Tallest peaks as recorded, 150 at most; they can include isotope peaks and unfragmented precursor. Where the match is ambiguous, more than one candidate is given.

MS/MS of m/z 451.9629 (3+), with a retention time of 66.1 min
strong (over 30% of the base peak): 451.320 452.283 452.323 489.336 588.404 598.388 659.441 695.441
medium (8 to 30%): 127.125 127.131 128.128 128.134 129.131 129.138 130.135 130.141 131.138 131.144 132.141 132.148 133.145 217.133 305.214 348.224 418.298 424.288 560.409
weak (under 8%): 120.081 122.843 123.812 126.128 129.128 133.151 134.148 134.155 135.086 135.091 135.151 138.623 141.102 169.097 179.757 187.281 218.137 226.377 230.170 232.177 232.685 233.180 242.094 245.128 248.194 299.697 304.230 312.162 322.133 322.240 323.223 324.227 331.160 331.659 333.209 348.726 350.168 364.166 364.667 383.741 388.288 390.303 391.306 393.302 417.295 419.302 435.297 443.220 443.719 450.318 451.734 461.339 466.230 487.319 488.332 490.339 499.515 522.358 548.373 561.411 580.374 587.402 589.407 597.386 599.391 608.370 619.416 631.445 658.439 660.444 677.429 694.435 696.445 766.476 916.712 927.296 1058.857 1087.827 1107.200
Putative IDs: {"[TMTpro]-IAVAPFK[TMTpro]": "95%"}
Modified residues: a TMTpro tag on the N-terminus and a TMTpro tag on K7 | Elemental formula: C53[13C]14H110N10[15N]4O14 | Calculated mass: 1352.8677 Da | Precursor mass error: -0.6 ppm | Matched intensity: 69% | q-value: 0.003 | Protein: Glutathione S-transferase A4 (Gsta4, P24472) | Residues: 106-112 | Taxon: Mus musculus | Measured neutral mass: 1352.867 Da
Fragment annotation: b3+ 588.404 | b2+ 489.336 | y2+ 598.388 | b4+ 659.441 | y3+ 695.441 | y3++ 348.224 | tag reporter 133.145 | internal-PF-CO 217.133 | tag reporter 132.141 | tag reporter 132.148 | b1+ 418.298 | tag reporter 131.138 | tag ion 305.214 | tag reporter 131.144 | tag reporter 130.141 | tag reporter 128.134 | tag reporter 130.135 | tag reporter 129.131 | tag reporter 127.131 | tag reporter 128.128 | tag reporter 129.138 | tag reporter 127.125 | a3+ 560.409 | b3+ isotope 589.407 | y2+ isotope 599.391 | b2+ isotope 490.339 | tag reporter 134.148 | a1+ 390.303 | tag reporter 135.151 | internal-PF 245.128 | tag reporter 133.151 | b4+ isotope 660.444 | F immonium 120.081 | tag reporter 134.155 | y3+ isotope 696.445 | internal-AP-CO 141.102 | tag reporter 126.128 | y3++ isotope 348.726 | y2++ 299.697 | a4+ 631.445 | internal-AP 169.097 | a2+ 461.339 | internal-PF-CO isotope 218.137 | y4+ 766.476 | a3+ isotope 561.411 | b1+ isotope 419.302 | tag reporter 129.128 | a1+ isotope 391.306 | y3-H2O+ 677.429 | y4++ 383.741 | y2-H2O+ 580.374

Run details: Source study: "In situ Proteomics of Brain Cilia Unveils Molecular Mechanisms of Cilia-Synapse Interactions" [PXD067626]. Organism: Mus musculus. Peptides were generated by digestion with trypsin. The peptide ions were fragmented by HCD.